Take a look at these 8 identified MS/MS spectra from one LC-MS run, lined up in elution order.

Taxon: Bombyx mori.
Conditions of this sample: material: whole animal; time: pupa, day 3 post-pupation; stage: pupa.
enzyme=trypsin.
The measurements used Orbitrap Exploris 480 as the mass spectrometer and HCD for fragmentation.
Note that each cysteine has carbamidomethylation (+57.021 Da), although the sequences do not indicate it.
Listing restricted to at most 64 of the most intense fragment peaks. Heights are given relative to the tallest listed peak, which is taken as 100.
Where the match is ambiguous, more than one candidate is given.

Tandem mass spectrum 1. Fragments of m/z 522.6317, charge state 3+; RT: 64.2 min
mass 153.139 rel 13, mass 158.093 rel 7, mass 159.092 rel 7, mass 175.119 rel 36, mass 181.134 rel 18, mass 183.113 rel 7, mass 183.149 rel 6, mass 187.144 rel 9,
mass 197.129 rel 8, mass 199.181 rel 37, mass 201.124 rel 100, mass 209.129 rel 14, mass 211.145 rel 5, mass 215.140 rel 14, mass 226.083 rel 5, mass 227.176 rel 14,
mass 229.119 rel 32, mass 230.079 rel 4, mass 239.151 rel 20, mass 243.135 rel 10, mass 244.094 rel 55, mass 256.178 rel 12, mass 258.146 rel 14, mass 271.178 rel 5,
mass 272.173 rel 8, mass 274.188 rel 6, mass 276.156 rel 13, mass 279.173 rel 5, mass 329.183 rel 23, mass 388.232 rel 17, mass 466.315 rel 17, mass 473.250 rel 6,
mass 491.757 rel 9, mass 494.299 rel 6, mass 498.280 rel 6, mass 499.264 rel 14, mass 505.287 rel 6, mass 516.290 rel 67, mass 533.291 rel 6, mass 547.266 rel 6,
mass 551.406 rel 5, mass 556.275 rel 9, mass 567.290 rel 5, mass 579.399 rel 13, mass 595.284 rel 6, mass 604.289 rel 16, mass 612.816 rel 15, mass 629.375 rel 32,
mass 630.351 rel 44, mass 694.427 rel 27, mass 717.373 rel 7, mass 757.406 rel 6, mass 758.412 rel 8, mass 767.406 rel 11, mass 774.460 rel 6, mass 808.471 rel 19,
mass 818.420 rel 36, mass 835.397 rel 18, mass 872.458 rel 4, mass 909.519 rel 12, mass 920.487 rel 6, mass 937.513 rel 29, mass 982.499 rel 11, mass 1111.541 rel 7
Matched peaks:
  175.119 y1
  274.188 y2
  388.232 y3
  516.290 y4
  629.375 y5
  758.412 y6
  872.458 y7
  256.178 b2
  466.315 b4
  579.399 b5
  694.427 b6
  808.471 b7
  937.513 b8
  158.093 y1-NH3
  498.280 y4-H2O
  499.264 y4-NH3
  239.151 b2-NH3
  920.487 b8-NH3
  551.406 a5
  909.519 a8
Matches:
1) VRPLLDNEIQNVR, very high
Mods: none | Monoisotopic mass: 1564.8685 Da | Share of listed intensity explained: 35% | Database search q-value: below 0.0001 | Residues whose order the peaks leave open: V1-R2, P3-L4
Another precursor seems to contribute: DLILESQHPSGLEK (3+), giving b2 229.119, y2 276.156, y5 533.291, y6 630.351, y7 767.406, y9 982.499, y10 1111.541

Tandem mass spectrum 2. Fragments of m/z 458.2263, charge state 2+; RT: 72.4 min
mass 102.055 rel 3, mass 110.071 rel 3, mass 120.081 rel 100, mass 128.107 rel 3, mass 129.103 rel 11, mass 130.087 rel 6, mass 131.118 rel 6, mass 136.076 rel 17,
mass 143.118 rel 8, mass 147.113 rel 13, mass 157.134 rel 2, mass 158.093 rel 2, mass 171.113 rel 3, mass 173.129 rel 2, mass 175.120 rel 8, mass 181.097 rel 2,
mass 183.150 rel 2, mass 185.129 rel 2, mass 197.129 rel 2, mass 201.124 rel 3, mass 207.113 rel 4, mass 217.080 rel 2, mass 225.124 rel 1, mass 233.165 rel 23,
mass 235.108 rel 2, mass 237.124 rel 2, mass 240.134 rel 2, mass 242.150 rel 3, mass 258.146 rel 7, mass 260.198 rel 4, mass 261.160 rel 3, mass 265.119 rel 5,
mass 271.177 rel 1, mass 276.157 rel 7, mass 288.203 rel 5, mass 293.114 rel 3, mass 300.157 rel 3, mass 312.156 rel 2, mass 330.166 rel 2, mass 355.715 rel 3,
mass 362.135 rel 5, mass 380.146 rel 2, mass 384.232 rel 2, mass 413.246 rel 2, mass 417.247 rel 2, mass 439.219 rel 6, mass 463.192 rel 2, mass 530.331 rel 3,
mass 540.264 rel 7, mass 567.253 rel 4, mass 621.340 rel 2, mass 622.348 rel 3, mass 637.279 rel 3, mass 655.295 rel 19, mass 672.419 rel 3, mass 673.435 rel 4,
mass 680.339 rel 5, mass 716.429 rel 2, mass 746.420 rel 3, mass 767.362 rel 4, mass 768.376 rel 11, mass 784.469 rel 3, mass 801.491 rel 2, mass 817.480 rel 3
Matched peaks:
  147.113 y1
  276.157 y2
  439.219 y3
  540.264 y4
  655.295 y5
  768.376 y6
  261.160 b2
  129.103 y1-H2O
  130.087 y1-NH3
  258.146 y2-H2O
  637.279 y5-H2O
  233.165 a2
  237.124 int(TY-CO)
  265.119 int(TY)
  293.114 int(YE)
  312.156 int(LDT-H2O)
  330.166 int(LDT)
  362.135 int(DTY-H2O)
  380.146 int(DTY)
  102.055 imm E
  120.081 imm F
  136.076 imm Y
Matches:
1) FLDTYEK, very high
Mods: none | Monoisotopic mass: 914.4385 Da | Share of listed intensity explained: 67% | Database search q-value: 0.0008 | Residues whose order the peaks leave open: none

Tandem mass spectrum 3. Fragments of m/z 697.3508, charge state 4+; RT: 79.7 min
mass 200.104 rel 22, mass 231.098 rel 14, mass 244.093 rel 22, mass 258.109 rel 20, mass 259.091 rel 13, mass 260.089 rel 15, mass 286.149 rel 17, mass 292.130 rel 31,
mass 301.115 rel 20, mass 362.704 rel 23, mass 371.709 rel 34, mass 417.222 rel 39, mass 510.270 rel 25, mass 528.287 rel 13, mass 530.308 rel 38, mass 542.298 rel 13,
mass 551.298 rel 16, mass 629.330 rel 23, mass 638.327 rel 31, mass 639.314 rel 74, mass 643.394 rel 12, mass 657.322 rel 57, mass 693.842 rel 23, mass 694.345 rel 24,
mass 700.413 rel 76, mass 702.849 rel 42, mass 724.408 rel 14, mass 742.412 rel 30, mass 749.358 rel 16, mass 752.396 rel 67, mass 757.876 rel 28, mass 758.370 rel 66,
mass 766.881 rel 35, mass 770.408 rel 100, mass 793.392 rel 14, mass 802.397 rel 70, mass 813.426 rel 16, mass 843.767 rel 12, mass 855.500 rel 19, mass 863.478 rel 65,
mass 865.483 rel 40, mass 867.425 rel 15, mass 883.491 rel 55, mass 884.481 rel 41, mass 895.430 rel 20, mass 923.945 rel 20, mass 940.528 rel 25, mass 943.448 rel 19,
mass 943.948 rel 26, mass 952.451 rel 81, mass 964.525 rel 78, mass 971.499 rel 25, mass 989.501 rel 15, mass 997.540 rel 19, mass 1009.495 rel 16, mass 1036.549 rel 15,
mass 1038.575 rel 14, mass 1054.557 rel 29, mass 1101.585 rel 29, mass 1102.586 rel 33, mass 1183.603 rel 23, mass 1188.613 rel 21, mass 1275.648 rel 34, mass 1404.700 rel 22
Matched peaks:
  417.222 y3
  530.308 y4
  643.394 y5
  700.413 y6
  863.478 y7
  964.525 y8
  1101.585 y9
  551.298 y9^2
  1188.613 y10
  1275.648 y11
  638.327 y11^2
  1404.700 y12
  702.849 y12^2
  766.881 y13^2
  802.397 y14^2
  895.430 y16^2
  923.945 y17^2
  952.451 y18^2
  259.091 b2
  657.322 b5
  770.408 b6
  883.491 b7
  997.540 b9
  1054.557 b10
  1183.603 b11
  286.149 y2-NH3
  629.330 y11-H2O^2
  693.842 y12-H2O^2
  694.345 y12-NH3^2
  757.876 y13-H2O^2
  758.370 y13-NH3^2
  793.392 y14-H2O^2
  943.448 y18-H2O^2
  943.948 y18-NH3^2
  510.270 b4-H2O
  639.314 b5-H2O
  752.396 b6-H2O
  865.483 b7-H2O
  1036.549 b10-H2O
  231.098 a2
  742.412 a6
  855.500 a7
  200.104 int(AQ)
  244.093 int(GGE)
  258.109 int(QE)
  301.115 int(GGGE)
  1102.586 y9 isotope
Matches:
1) EEIREILGGGEAQESSHTYGLLNQR, very high
Mods: none | Monoisotopic mass: 2785.3631 Da | Share of listed intensity explained: 83% | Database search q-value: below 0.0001 | Residues whose order the peaks leave open: I3-E5, N23-R25

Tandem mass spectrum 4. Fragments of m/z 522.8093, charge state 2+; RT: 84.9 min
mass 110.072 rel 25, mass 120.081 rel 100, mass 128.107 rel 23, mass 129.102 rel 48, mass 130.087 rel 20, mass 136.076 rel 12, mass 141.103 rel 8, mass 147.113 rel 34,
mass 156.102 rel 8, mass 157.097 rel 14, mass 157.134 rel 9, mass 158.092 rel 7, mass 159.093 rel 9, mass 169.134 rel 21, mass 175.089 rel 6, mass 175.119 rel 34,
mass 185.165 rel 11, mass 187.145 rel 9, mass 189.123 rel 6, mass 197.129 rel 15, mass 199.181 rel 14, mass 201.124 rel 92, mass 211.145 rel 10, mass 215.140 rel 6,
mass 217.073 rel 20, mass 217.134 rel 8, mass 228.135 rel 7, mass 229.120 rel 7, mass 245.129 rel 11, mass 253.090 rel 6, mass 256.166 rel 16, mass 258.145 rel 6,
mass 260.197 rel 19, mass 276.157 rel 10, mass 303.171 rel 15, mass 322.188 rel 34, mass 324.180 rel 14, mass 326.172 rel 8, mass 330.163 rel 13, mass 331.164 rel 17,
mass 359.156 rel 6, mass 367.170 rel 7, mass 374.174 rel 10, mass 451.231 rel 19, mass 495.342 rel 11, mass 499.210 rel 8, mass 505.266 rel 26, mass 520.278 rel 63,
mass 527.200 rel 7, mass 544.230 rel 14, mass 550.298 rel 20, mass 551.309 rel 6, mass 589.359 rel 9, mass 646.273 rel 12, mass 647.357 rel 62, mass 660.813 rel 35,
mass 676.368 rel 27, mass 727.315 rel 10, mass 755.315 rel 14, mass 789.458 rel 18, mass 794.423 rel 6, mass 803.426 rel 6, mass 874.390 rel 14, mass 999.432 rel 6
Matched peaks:
  147.113 y1
  276.157 y2
  520.278 y4
  676.368 y6
  789.458 y7
  157.097 b2
  256.166 b3
  130.087 y1-NH3
  258.145 y2-H2O
  129.102 a2
  374.174 int(PFE)
  120.081 imm F
Matches:
1) VGVIGVPFEK, very high
Mods: none | Monoisotopic mass: 1043.6015 Da | Share of listed intensity explained: 31% | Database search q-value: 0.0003 | Residues whose order the peaks leave open: V1-G2, G5-V6, P7-F8

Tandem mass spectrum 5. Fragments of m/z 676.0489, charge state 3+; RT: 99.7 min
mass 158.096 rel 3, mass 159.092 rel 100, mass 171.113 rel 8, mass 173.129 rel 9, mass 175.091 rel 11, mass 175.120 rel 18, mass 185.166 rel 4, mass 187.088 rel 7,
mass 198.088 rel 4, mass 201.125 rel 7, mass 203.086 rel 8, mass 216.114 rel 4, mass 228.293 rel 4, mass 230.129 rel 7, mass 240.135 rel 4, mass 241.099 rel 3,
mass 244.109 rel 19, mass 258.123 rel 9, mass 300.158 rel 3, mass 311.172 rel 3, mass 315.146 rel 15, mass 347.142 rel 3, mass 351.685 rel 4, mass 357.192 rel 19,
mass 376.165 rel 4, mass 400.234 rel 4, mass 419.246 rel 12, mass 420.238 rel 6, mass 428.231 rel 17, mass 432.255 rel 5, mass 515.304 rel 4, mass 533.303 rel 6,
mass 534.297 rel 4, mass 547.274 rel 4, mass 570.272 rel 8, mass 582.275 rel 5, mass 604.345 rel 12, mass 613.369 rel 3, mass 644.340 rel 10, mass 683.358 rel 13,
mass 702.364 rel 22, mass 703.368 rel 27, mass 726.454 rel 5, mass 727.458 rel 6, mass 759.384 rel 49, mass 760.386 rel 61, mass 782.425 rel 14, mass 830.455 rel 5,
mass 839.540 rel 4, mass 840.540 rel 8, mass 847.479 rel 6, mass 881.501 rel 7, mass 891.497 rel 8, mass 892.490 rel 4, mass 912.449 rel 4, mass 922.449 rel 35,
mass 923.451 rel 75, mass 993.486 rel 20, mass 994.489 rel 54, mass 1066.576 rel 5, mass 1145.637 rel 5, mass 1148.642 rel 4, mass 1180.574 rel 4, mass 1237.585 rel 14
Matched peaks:
  175.120 y1
  570.272 y4
  683.358 y5
  782.425 y6
  881.501 y7
  1066.576 y10
  847.479 b8
  1145.637 b12
  830.455 b8-NH3
Matches:
1) IALQHNLGLGGAVVITMYR, high
Mods: none | Monoisotopic mass: 2025.1194 Da | Share of listed intensity explained: 10% | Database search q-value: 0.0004 | Residues whose order the peaks leave open: I1-G8, G10-A12, T16-Y18
Another precursor seems to contribute: IGWAYGPADLMR (2+), giving b2 171.113, b3 357.192, y3 419.246, b4 428.231, y6 702.364, y7 759.384, y8 922.449, y9 993.486

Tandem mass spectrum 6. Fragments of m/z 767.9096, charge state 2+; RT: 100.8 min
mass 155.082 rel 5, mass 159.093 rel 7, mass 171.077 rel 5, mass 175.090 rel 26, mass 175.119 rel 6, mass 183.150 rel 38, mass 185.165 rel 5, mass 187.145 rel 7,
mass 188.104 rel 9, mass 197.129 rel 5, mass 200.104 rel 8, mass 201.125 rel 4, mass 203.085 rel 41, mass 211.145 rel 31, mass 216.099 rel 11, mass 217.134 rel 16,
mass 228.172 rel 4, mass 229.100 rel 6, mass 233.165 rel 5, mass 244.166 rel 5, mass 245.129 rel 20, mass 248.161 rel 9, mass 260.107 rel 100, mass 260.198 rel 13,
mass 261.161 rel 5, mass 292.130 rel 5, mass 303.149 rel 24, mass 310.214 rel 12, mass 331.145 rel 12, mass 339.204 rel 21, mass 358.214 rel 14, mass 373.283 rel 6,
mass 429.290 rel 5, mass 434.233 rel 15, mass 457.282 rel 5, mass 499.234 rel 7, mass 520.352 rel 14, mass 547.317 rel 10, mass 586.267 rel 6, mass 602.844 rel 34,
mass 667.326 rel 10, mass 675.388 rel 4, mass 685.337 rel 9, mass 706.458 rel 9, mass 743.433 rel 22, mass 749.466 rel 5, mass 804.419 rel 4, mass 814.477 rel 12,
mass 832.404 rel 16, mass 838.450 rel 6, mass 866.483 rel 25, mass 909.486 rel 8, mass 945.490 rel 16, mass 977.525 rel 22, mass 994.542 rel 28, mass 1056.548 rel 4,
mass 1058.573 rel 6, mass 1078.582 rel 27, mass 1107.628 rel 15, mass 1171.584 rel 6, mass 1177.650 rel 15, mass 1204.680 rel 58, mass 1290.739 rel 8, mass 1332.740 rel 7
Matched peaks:
  260.198 y2
  373.283 y3
  520.352 y4
  706.458 y6
  866.483 y7
  994.542 y8
  1107.628 y9
  1204.680 y10
  602.844 y10^2
  1332.740 y12
  203.085 b2
  260.107 b3
  331.145 b4
  977.525 y8-NH3
  175.090 a2
  303.149 a4
  183.150 int(PL-CO)
  200.104 int(AGA)
  211.145 int(PL)
  233.165 int(FL-CO)
  261.161 int(FL)
  339.204 int(PLQ)
  499.234 int(PLQC)
  586.267 int(PLQCS)
  685.337 int(PLQCSV)
Matches:
1) MAGAPLQCSVFLIK, very high
Mods: only the fixed ones | Monoisotopic mass: 1533.8047 Da | Share of listed intensity explained: 61% | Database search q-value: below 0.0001 | Residues whose order the peaks leave open: M1-A2, S9-V10, I13-K14
Another precursor seems to contribute: NTM(ox)DFAYQLWTK (2+), giving b2 216.099, y2 248.161, y5 675.388, y6 838.450, y7 909.486, y8 1056.548, y9 1171.584

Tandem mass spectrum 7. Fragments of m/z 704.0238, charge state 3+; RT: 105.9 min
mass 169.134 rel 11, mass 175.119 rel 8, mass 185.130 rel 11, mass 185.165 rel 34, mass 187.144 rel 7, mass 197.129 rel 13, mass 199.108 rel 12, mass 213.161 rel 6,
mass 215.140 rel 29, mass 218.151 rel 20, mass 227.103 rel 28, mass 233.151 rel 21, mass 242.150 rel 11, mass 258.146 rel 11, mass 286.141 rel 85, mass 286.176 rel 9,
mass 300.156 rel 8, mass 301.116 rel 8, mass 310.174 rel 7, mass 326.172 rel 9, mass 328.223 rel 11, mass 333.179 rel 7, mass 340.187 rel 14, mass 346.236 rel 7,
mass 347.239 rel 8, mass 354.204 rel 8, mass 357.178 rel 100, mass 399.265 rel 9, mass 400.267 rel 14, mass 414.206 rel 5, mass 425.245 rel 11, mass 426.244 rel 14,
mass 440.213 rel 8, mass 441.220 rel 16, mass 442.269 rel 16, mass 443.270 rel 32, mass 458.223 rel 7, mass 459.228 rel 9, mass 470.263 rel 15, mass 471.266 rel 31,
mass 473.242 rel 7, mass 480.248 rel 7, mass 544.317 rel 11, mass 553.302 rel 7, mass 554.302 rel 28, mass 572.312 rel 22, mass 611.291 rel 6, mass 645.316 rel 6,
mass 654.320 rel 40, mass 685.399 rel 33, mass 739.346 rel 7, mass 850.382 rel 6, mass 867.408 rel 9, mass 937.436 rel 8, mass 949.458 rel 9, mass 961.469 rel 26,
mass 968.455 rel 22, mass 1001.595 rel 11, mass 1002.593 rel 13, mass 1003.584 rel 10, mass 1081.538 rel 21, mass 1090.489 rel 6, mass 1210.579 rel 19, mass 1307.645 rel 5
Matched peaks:
  310.174 y2
  473.242 y3
  961.469 y7
  949.458 y15^2
  213.161 b2
  185.165 a2
Matches:
1) VIGNEFFDKVPYLDYYK, high
Mods: none | Monoisotopic mass: 2109.0459 Da | Share of listed intensity explained: 9% | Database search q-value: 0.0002 | Residues whose order the peaks leave open: V1-I2, G3-V10, P11-D14, Y16-K17

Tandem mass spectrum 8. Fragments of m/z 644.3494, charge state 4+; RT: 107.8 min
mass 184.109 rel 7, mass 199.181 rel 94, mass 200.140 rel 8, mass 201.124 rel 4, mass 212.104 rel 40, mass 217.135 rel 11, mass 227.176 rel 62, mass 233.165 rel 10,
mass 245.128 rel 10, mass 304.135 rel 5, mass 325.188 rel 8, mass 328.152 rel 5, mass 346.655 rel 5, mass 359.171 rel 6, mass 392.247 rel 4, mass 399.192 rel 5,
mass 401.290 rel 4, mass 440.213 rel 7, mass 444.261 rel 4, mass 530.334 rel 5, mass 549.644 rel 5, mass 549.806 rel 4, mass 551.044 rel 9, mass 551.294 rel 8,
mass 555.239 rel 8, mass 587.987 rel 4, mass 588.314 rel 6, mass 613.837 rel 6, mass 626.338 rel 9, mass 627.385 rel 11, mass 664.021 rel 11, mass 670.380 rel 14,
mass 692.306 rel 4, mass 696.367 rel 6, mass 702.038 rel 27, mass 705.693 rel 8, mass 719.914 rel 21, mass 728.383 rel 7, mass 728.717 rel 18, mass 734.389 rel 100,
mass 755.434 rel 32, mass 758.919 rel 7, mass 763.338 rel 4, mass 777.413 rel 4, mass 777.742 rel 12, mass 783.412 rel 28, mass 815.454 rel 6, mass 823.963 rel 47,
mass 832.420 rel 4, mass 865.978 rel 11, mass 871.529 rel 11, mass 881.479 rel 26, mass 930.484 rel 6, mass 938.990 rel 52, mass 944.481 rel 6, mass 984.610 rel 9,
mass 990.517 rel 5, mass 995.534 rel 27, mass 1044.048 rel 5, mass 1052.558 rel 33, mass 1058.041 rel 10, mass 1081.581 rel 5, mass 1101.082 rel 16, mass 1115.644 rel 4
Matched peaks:
  401.290 y3
  530.334 y4
  627.385 y5
  392.247 y6^2
  549.806 y8^2
  613.837 y9^2
  670.380 y10^2
  719.914 y11^2
  755.434 y12^2
  823.963 y13^2
  549.644 y13^3
  881.479 y14^2
  587.987 y14^3
  938.990 y15^2
  995.534 y16^2
  664.021 y16^3
  1052.558 y17^2
  702.038 y17^3
  1101.082 y18^2
  734.389 y18^3
  551.044 y18^4
  783.412 y19^3
  227.176 b2
  1081.581 y8-NH3
  815.454 y13-NH3^2
  930.484 y15-NH3^2
  1044.048 y17-NH3^2
  199.181 a2
  184.109 int(PN-CO)
  212.104 int(PN)
  217.135 int(FP-CO)
  245.128 int(FP)
  325.188 int(PNI)
  359.171 int(FPN)
  440.213 int(PNID)
  555.239 int(PNIDD)
  692.306 int(PNIDDH)
  551.294 y18^4 isotope
Matches:
1) ILFPNIDDHAVLQWERPELIR, very high
Mods: none | Monoisotopic mass: 2573.3754 Da | Share of listed intensity explained: 80% | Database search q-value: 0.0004 | Residues whose order the peaks leave open: W14-E15, L19-R21